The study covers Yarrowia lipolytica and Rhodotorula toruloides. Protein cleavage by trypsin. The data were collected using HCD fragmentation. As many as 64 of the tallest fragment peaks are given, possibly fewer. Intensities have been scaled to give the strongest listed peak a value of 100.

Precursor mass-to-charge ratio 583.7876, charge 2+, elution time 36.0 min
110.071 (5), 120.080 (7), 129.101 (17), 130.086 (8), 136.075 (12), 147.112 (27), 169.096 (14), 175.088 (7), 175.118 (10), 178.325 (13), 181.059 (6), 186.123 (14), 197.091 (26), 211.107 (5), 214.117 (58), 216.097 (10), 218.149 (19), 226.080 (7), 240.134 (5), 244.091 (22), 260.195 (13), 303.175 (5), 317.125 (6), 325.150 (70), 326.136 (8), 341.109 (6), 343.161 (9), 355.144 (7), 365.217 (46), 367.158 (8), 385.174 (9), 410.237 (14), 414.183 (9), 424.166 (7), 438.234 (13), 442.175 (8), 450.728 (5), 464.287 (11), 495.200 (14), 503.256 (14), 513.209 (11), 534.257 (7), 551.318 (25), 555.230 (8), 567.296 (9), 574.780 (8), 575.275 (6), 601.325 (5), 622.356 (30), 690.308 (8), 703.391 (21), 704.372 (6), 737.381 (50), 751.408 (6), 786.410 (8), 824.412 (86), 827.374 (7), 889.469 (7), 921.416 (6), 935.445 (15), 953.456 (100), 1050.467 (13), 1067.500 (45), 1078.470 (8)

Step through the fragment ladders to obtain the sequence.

Precursor m/z 583.7876, charge 2+, neutral mass 1165.561 Da.

Here is the y series, read from the C-terminus and starting from water plus a proton (19.018):
y1 147.112: +128.094 = K
y2 218.149: +71.037 = A
y3 365.217: +147.068 = F
y4 464.287: +99.070 = V
y5 551.318: +87.031 = S
y6 622.356: +71.038 = A
y7 737.381: +115.025 = D
y8 824.412: +87.031 = S
y9 953.456: +129.044 = E
y10 1067.500: +114.044 = N
Whole peptide (MH+) minus the last y ion: 99.07 = V

For the b series, read from the N-terminus and start from a proton (1.007):
b2 214.117: +213.110 = a gap that fits G + R, or N + V (order open)
b3 343.161: +129.044 = E

Calculated mass 1165.562 Da; matched peptide VNESDASVFAK.

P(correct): 99%
Ion assignments:
120.080: imm. F
129.101: y(1)-H2O
130.086: y(1)-NH3
147.112: y(1)
186.123: a(2)
197.091: b(2)-NH3
214.117: b(2)
216.097: int. NE-CO
218.149: y(2)
226.080: int. NE-H2O
244.091: int. NE
325.150: b(3)-H2O
326.136: b(3)-NH3
343.161: b(3)
365.217: y(3)
464.287: y(4)
534.257: y(10)²⁺
551.318: y(5)
574.780: prec-H2O²⁺
575.275: prec-NH3²⁺
622.356: y(6)
737.381: y(7)
824.412: y(8)
935.445: y(9)-H2O
953.456: y(9)
1050.467: y(10)-NH3
1067.500: y(10)